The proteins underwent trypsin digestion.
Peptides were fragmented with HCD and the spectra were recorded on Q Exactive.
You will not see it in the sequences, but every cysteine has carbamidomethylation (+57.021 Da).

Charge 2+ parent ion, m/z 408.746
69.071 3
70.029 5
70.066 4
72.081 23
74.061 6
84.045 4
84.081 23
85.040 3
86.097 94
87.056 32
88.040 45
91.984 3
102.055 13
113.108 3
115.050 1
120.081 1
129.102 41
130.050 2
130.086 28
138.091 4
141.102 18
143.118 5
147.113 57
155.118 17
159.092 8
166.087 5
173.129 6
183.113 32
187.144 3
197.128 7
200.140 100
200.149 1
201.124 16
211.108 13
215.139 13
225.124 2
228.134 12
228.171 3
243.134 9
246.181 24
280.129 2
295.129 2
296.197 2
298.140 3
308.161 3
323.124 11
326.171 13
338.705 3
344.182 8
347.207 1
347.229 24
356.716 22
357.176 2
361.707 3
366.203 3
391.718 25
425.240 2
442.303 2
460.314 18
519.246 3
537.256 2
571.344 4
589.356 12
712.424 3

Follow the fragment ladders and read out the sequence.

The 2+ precursor at m/z 408.746 corresponds to a neutral mass of 815.477 Da.

The y series is read from the C-terminus and starts from water plus a proton (19.018):
y1 147.113: +128.095 = K
y2 246.181: +99.068 = V
y3 347.229: +101.048 = T
y4 460.314: +113.085 = L/I
y5 589.356: +129.042 = E
Spacing between the final y ion and MH+: 227.13 = a gap that may be A + R, or L/I + N, or Q + V (this step gives no order)

From a start of one proton (1.007), the b ions read from the N-terminal end:
b2 228.134: +227.127 = a gap that may be A + R, or L/I + N, or Q + V (this step gives no order)
b3 357.176: +129.042 = E

That gives <227.127>ELTVK; these steps do not settle the rest. Read L as L or I.

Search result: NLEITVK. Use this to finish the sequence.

NL weighs 227.127, for the gap of 227.127.
The whole peptide comes to 815.475 Da, against 815.477 measured.

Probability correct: 0.98
Explained peaks: {"a2": 200.140, "imm. L/I": 86.097, "y1": 147.113, "y1-H2O": 129.102, "a1": 87.056, "internal TV-H2O": 183.113, "y1-NH3": 130.086, "y2": 246.181, "y3": 347.229, "imm. V": 72.081, "imm. K-NH3": 84.081, "y4": 460.314, "internal TV": 201.124, "imm. E": 102.055, "internal EIT-H2O": 326.171, "internal IT": 215.139, "b2-NH3": 211.108, "b2": 228.134, "y5": 589.356, "internal LE": 243.134, "internal EIT": 344.182, "internal IT-H2O": 197.128, "imm. T": 74.061, "internal TV-CO": 173.129, "imm. E-H2O": 84.045, "y5-H2O": 571.344, "y2-H2O": 228.171, "internal IT-CO": 187.144, "internal LE-H2O": 225.124, "y4-H2O": 442.303, "b3": 357.176}